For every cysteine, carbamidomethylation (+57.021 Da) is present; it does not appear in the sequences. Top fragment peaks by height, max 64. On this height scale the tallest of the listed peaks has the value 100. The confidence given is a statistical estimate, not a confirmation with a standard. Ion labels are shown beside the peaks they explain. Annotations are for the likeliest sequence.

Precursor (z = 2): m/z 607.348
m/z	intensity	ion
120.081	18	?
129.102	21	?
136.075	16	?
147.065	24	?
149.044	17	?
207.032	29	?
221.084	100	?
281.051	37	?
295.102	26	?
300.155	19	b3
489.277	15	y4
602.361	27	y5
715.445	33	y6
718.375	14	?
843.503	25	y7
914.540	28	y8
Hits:
  DAIAQILINSR [almost certain]
PTMs: none | Calculated monoisotopic mass: 1212.6826 Da | Bonds covered: 5 of 10 | Order not shown by the fragments: D1-I3, I8-R11

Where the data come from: Conditions of this sample: material: biological traces on historical clothing; extract: SDS-PAGE single band, trypsin digest. Enzyme used for proteolysis: trypsin. Run on Orbitrap Astral.